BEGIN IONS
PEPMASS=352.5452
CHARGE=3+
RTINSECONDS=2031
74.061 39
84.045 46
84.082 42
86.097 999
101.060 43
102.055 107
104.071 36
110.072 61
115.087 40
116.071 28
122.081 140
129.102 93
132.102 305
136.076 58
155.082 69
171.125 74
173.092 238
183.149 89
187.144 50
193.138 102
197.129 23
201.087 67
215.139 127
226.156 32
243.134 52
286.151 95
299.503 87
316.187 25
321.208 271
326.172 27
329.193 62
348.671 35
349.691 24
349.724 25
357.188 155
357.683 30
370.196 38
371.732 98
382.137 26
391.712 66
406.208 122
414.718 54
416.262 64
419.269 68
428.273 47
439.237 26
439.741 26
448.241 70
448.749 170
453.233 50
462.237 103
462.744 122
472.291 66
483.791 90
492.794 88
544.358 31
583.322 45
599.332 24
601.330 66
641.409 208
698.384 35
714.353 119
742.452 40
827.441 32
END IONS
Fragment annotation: 132.102 = y1 +L | 416.262 = y4 +GRA | 544.358 = y5 +K | 641.409 = y6 +P | 321.208 = y6 2+ | 742.452 = y7 +T | 371.732 = y7 2+ | 428.273 = y8 2+ +I | 492.794 = y9 2+ +E | 201.087 = b2 +AE | 419.269 = y8-H2O 2+ | 483.791 = y9-H2O 2+ | 173.092 = a2 | 187.144 = int(IT-CO) | 197.129 = int(IT-H2O) | 215.139 = int(IT) | 226.156 = int(PK) | 243.134 = int(EI) | 74.061 = imm. T | 84.045 = imm. E-H2O | 84.082 = imm. K-NH3 | 86.097 = imm. L/I | 102.055 = imm. E
Proposed peptide: AEITPKGRAL (very strong, 99%)
Bonds covered: 7 of 9
Protein: Transcription and mRNA export factor ENY2 (ENY2, Q9NPA8)
Location: 69-78
Residues the ladder does not order: G7-A9

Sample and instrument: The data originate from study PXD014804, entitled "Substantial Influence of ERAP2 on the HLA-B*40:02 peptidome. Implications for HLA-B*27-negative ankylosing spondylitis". The sample was sourced from Homo sapiens. A protease was not used on the sample before the peptides were measured. Precursors were fragmented using HCD; instrument: Q Exactive.